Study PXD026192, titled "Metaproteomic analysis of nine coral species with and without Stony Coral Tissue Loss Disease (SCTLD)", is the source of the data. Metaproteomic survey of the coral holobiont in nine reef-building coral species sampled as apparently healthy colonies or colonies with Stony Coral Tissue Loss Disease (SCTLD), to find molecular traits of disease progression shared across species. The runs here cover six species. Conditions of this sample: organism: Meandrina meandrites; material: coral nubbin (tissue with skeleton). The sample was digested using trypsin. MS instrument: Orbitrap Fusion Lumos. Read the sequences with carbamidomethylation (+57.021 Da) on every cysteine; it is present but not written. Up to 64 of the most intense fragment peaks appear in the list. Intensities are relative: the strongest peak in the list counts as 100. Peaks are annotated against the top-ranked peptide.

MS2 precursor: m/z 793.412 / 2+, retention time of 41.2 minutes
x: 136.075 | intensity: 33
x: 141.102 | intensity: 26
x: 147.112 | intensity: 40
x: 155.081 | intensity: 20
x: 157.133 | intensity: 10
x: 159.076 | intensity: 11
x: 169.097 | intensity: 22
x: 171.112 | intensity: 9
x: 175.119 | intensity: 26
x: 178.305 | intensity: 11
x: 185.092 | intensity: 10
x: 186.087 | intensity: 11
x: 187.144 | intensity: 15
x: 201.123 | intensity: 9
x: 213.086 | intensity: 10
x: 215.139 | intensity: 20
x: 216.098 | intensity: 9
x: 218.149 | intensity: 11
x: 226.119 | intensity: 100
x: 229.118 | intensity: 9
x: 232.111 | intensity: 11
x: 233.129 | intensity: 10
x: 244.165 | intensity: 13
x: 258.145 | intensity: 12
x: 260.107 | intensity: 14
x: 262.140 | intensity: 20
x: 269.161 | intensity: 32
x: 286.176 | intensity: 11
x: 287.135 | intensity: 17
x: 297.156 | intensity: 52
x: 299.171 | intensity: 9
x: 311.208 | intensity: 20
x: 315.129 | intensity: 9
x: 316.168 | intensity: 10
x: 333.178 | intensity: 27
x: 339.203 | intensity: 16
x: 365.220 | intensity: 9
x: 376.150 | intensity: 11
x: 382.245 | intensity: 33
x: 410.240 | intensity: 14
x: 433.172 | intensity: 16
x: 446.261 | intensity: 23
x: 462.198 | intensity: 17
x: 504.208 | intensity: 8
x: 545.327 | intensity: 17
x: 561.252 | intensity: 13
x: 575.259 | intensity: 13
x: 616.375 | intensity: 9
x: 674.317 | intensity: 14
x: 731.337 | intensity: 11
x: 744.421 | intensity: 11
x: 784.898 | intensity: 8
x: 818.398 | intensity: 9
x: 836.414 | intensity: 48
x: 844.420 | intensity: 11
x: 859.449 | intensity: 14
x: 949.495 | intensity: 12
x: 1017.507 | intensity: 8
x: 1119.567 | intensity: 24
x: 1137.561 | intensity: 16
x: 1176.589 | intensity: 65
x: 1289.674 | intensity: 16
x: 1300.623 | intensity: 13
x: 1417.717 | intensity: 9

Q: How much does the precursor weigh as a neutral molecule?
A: The expression (m/z − 1.00728) × 2 evaluates to 1584.809 Da.

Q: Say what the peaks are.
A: 136.075 is immonium Y, 141.102 is a(2), 147.112 is y(1), 155.081 is int. PG, 169.097 is b(2), 171.112 is int. IG, 226.119 is b(3), 262.140 is y(2), 269.161 is a(4), 297.156 is b(4), 299.171 is int. QAV, 315.129 is int. N[Deamidated]QA, 333.178 is y(3), 339.203 is int. PGAI, 376.150 is int. PYN[Deamidated], 382.245 is a(5), 410.240 is b(5), 433.172 is int. GPYN[Deamidated], 446.261 is y(4), 504.208 is int. PYN[Deamidated]Q, 545.327 is y(5), 674.317 is int. PYN[Deamidated]QAV, 744.421 is y(7), 784.898 is p-NH3(2+), 859.449 is y(8), 1119.567 is y(10), 1176.589 is y(11), 1289.674 is y(12)

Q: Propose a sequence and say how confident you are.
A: APGAIGPYN[Deamidated]QAVIADK - 98%

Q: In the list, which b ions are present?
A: b2, b3, b4 and b5.

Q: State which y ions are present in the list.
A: y1, y2, y3, y4, y5, y7, y8, y10, y11 and y12.